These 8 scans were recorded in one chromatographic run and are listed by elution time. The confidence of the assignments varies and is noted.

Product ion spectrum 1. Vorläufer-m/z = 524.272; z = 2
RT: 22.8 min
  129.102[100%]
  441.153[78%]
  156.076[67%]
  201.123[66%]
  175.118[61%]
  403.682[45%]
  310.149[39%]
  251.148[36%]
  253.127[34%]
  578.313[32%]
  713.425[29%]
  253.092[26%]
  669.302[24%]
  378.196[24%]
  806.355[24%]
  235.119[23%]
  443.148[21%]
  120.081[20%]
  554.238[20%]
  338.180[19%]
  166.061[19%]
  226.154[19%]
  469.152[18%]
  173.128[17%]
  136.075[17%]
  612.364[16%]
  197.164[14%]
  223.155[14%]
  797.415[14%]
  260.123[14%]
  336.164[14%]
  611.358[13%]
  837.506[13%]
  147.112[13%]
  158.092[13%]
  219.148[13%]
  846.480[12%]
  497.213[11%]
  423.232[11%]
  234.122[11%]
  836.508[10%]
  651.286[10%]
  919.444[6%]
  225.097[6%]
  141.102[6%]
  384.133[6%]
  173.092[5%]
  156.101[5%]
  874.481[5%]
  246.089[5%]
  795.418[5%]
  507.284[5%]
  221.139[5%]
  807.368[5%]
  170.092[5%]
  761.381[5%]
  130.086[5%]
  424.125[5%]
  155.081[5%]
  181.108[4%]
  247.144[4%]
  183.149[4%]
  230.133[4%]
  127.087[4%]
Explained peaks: y1 156.076; y2-H2O 235.119; y2 253.127; y3 310.149; internal HDM 384.133; y7(2+) 403.682; y4 423.232; internal LHDM 497.213; y6-H2O 651.286; y6 669.302; b7 795.418; y7 806.355; y8 919.444
Putative peptide: KLHDMLGPH
Match confidence: very high, 99%
Calculated mass: 1046.5331 Da; Explained intensity: 25%; Cleavages seen: 7 of 8; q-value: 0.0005; Source protein: Chromodomain-helicase-DNA-binding protein 4 (Chd4, Q6PDQ2); Protein's organism: Mus musculus; Order not shown by the fragments: D4-M5

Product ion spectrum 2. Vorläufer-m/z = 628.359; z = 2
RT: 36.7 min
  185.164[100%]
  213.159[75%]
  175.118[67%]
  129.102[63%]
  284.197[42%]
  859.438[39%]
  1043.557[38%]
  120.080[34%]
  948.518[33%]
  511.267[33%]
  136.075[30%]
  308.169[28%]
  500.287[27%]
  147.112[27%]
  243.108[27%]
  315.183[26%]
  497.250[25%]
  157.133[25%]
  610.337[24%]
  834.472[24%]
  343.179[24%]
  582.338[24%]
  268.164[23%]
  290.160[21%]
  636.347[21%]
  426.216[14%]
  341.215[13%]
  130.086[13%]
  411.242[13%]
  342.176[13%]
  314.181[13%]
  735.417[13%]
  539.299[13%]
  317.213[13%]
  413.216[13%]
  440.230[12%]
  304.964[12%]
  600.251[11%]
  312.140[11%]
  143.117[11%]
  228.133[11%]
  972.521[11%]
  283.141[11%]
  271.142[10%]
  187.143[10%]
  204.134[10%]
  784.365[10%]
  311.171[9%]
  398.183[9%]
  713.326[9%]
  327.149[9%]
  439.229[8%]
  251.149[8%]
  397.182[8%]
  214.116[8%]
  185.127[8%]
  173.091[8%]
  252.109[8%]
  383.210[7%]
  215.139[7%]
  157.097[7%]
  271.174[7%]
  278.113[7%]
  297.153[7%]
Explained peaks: y1-H2O 129.102; y1-NH3 130.086; imm(Y) 136.075; y1 147.112; a2 185.164; b2 213.159; b3 284.197; internal GHI 308.169; y5 582.338; y7 859.438; y8 972.521; y9 1043.557
Putative peptide: LVALYNQGHIK
Match confidence: very high, 99%
Calculated mass: 1254.7085 Da; Explained intensity: 38%; Cleavages seen: 5 of 10; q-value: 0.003; Source protein: Synaptic vesicle membrane protein VAT-1 homolog (Vat1, Q62465); Protein's organism: Mus musculus; Order not shown by the fragments: L1-V2, Y5-N6, Q7-I10

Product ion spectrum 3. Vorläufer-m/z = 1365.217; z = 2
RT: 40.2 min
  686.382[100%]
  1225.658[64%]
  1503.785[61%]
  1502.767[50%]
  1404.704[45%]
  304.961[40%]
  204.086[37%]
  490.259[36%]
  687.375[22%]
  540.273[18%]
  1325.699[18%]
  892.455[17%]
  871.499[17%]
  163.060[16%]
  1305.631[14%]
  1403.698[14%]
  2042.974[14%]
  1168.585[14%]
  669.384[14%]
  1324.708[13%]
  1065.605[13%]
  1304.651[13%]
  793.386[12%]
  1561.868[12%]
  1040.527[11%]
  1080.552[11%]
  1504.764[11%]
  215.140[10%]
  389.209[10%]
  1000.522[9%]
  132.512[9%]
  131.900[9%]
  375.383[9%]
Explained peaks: y3 389.209; y4 490.259; internal PQEGK 540.273; y6 686.382; b8 793.386; y8 871.499; b9 892.455; y9 1000.522; y11 1225.658; b12 1304.651; y12 1324.708; b13 1403.698; b13 13C 1404.704; b14 1502.767
Putative peptide: ATVQGAQHVFQHVVPQEGKPVTNQK as its M+2 isotope
Match confidence: high, 90%
Calculated mass: 2726.4252 Da; Explained intensity: 55%; Cleavages seen: 10 of 24; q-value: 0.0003; Source protein: Bleomycin hydrolase (Blmh, Q8R016); Protein's organism: Mus musculus; Order not shown by the fragments: A1-H8, F10-H12, P15-Q16, G18-K19, P20-V21, N23-K25

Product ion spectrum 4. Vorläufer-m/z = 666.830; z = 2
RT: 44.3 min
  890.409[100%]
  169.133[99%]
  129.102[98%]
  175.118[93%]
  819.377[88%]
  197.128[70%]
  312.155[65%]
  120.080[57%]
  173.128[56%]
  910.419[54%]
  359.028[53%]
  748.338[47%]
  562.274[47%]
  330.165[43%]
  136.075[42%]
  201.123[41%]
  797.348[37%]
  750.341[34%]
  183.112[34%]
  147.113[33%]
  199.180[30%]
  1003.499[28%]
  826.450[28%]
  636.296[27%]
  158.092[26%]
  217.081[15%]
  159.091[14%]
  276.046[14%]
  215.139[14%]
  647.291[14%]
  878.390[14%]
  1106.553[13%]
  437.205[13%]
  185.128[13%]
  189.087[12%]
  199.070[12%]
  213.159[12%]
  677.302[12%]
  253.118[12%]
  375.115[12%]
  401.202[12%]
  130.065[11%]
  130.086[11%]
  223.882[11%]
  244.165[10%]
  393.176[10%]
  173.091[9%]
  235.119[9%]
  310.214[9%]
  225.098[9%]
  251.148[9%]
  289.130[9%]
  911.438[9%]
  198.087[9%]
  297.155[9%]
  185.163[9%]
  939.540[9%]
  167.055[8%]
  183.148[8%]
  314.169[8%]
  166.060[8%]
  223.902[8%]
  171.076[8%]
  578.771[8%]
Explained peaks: y1-NH3 158.092; a2 173.128; y1 175.118; b2-H2O 183.112; b2 201.123; b3-H2O 312.155; internal ELA 314.169; b3 330.165; internal SELA 401.202; y4 562.274; y5 677.302; y6 748.338; y7 819.377; y8 890.409; y9 1003.499
Putative peptide: LSELAAADNC[+57.0215]LR
Match confidence: very high, 99%
Calculated mass: 1331.6503 Da; Explained intensity: 40%; Cleavages seen: 8 of 11; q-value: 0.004; Source protein: Leucine-rich repeat-containing protein 47 (Lrrc47, Q505F5); Protein's organism: Mus musculus; Order not shown by the fragments: L1-S2, N9-L11

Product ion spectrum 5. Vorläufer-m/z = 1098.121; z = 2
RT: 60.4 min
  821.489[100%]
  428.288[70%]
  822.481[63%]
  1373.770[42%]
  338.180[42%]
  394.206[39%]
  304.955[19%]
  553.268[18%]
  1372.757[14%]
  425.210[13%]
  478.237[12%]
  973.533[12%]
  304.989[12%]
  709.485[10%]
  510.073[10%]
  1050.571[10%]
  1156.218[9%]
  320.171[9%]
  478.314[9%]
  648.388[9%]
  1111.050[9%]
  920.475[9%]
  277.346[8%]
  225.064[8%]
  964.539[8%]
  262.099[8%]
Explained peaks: b3-H2O 320.171; b3 338.180; internal PPAQ 394.206; b4 425.210; y4 428.288; b5-H2O 478.237; b6 553.268; y8 821.489; b10 973.533; y11 1050.571; b15 1372.757; b15 13C 1373.770
Putative peptide: SLHSAGPPLLAVSAAPPAQPLAK as its M+2 isotope
Match confidence: high, 90%
Calculated mass: 2192.2317 Da; Explained intensity: 67%; Cleavages seen: 7 of 22; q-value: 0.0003; Source protein: Bromodomain-containing protein 2 (Brd2, Q7JJ13); Protein's organism: Mus musculus; Order not shown by the fragments: S1-H3, A5-G6, P7-L10, A11-V12, S13-A15, P16-Q19, P20-K23

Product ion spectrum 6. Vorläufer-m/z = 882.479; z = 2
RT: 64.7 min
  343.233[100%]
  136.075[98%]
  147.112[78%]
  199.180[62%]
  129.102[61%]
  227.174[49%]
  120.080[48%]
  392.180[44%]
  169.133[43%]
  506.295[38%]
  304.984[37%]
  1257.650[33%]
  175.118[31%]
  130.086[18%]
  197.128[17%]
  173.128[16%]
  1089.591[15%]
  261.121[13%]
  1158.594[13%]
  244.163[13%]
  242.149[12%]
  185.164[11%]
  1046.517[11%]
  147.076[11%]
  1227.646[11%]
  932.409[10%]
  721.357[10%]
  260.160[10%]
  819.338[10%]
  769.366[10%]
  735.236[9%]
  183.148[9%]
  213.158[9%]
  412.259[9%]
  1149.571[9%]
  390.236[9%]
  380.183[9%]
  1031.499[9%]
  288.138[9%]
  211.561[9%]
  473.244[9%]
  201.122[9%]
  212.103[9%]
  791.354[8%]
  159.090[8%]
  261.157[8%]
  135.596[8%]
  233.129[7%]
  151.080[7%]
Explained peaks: imm(F) 120.080; y1-H2O 129.102; y1-NH3 130.086; imm(Y) 136.075; y1 147.112; internal PV-CO 169.133; internal LV-CO 185.164; internal PV 197.128; a2 199.180; internal LV 213.158; b2 227.174; internal YP-CO 233.129; internal QL 242.149; internal YP 261.121; y3 343.233; b3 390.236; y4 506.295; y9 1089.591; b9 1158.594; b10 1257.650
Putative peptide: ILYFHENQLVYPVK as its M+1 isotope
Match confidence: very high, 99%
Calculated mass: 1761.9454 Da; Explained intensity: 67%; Cleavages seen: 7 of 13; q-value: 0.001; Source protein: tRNA-queuosine alpha-mannosyltransferase (Gtdc1, Q8BW56); Protein's organism: Mus musculus; Order not shown by the fragments: F4-H5, E6-L9, P12-V13

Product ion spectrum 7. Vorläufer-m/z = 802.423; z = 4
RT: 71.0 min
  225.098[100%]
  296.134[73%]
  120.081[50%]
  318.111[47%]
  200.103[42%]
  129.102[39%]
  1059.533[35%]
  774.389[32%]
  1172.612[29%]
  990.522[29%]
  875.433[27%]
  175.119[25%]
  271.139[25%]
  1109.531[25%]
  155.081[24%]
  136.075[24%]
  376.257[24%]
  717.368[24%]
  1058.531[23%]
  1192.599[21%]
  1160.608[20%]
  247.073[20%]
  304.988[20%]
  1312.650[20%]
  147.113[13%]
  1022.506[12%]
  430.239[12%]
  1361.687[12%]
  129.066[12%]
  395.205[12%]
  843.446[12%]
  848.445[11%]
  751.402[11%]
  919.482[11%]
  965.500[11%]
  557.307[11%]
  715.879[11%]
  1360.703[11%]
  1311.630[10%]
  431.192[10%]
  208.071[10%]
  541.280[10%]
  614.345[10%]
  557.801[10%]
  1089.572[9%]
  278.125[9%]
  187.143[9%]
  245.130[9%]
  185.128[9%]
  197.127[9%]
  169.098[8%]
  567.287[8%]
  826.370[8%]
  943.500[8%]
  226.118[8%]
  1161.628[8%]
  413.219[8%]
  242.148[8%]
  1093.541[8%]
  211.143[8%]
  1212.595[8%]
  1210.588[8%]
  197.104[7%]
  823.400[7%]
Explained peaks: b2 129.066; y1 175.119; b3 200.103; internal AAV 242.148; b4 271.139; y3 413.219; y4 541.280; y14(2+) 715.879; y15(2+) 751.402; b18-H2O(2+) 843.446; y7 848.445; y8 919.482; y9 990.522; b11 1022.506; b23(2+) 1058.531; y10 1089.572; b12 1093.541; y11 1160.608; b13 1192.599
Putative peptide: GAAAQGQTHTVAVQAQALAAQAAVAAHAVQTHR as its M+2 isotope
Match confidence: very high, 98%
Calculated mass: 3203.6660 Da; Explained intensity: 26%; Cleavages seen: 16 of 32; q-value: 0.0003; Source protein: Phosphatidylinositol 4-kinase type 2-alpha (Pi4k2a, Q2TBE6); Protein's organism: Mus musculus; Order not shown by the fragments: G1-A2, Q5-V11, Q14-L18, A20-A22, H27-V29, T31-H32

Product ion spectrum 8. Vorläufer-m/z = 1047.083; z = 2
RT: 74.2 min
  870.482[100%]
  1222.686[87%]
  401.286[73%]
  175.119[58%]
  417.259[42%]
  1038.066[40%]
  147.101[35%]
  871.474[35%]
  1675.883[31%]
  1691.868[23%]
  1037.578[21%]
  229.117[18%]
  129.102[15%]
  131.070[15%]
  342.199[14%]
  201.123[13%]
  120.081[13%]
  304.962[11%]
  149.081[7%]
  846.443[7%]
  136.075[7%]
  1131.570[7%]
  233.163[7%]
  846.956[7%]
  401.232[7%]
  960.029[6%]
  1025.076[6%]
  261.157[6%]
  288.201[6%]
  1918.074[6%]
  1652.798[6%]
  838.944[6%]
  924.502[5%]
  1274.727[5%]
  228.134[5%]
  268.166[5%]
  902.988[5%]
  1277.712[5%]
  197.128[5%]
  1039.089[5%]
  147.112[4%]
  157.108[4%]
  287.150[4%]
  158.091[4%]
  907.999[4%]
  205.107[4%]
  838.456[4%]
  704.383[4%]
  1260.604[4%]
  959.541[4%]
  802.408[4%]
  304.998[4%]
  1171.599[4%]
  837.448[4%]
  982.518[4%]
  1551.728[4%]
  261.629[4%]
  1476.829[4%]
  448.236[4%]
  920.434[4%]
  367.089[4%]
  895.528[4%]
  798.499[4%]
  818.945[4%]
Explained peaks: imm(F) 120.081; y1-H2O 157.108; y1-NH3 158.091; y1 175.119; internal PV 197.128; internal DL-CO 201.123; internal DL 229.117; a2 233.163; b2 261.157; internal PVA 268.166; y2 288.201; internal DLL 342.199; y3 401.286; b3 417.259; b16-H2O(2+) 837.448; y16(2+) 838.456; b16(2+) 846.443; b8 870.482; b17(2+) 902.988; y17-NH3(2+) 907.999; b18(2+) 959.541; precursor-H2O(2+) 1037.578; precursor-NH3(2+) 1038.066; y11 1222.686; y16 1675.883; b16 1691.868; b18 1918.074
Putative peptide: LFRPVAADGQLHTLGDLLR as its M+1 isotope
Match confidence: moderate, 80%

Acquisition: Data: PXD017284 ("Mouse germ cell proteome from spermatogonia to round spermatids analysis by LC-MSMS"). Source species: Mus musculus. Experimental condition: material: male germ cells; fraction: fraction 5. Enzyme: trypsin. Fragmentation: HCD; instrument: Q Exactive HF.